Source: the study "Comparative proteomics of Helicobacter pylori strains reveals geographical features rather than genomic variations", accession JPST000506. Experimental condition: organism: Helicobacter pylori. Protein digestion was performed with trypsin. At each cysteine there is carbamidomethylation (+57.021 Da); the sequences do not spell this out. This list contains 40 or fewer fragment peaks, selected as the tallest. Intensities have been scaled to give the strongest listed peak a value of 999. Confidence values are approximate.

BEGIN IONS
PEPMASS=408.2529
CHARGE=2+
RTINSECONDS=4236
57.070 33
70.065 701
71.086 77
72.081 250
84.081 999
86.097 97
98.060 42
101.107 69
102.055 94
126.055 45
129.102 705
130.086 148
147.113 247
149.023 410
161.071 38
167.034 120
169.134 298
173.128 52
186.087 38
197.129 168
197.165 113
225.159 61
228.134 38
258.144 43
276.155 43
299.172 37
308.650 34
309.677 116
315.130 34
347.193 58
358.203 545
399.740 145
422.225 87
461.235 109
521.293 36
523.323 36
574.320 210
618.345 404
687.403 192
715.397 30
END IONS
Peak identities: imm(K-NH3) = 84.08, imm(L/I) = 86.10, a1 = 101.11, imm(E) = 102.06, y1-H2O = 129.10, y1-NH3 = 130.09, y1 = 147.11, b2-NH3 = 225.16, y2-H2O = 258.14, y2 = 276.16, int. INA = 299.17, int. NAE = 315.13, y3 = 347.19, precursor-NH3 2+ = 399.74, y4 = 461.24, b5-NH3 = 523.32, y5 = 574.32, y6 = 687.40
Call: KLINAEK, 0.99
Modified residues: none
Molecular formula: C36H66N10O11
Theoretical neutral mass: 814.4913 Da
Bonds covered: 6 of 6
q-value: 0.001
Species: Helicobacter pylori
Neutral mass: 814.491 Da